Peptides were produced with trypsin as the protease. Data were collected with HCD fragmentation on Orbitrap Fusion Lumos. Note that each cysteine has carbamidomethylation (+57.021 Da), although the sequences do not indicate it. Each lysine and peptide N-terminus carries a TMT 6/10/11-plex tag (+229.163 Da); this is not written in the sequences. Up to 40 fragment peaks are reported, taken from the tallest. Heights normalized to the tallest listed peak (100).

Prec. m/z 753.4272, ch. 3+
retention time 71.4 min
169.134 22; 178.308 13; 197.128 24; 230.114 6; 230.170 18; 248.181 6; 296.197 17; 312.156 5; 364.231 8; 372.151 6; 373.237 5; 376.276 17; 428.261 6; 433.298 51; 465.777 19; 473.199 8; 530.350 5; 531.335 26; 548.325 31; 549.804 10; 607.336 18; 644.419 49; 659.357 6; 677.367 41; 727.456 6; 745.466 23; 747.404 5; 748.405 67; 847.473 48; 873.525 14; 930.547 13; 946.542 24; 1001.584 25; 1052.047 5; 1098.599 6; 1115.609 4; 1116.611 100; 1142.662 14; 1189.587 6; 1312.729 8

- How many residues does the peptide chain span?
  It contains 18 residues.

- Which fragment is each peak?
  376.276 -> y1, 433.298 -> y2, 548.325 -> y3, 677.367 -> y4, 748.405 -> y5, 847.473 -> y6, 946.542 -> y7, 1142.662 -> y9, 531.335 -> b3, 644.419 -> b4, 745.466 -> b5, 873.525 -> b6, 930.547 -> b7, 1001.584 -> b8, 1116.611 -> b9, 1312.729 -> b11, 659.357 -> y4-H2O, 727.456 -> b5-H2O, 1098.599 -> b9-H2O, 169.134 -> int(PV-CO), 197.128 -> int(PV), 230.114 -> int(TQ), 296.197 -> int(PVV), 312.156 -> int(DPV), 372.151 -> int(QGAD), 230.170 -> tag ion

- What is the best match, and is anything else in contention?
  TTVITQGADPVVVAEDGK, 0.99

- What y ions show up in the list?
  y1, y2, y3, y4, y5, y6, y7 and y9.

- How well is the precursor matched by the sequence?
  Computed m/z 753.4263, giving +1.2 ppm error.

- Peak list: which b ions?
  b3, b4, b5, b6, b7, b8, b9 and b11.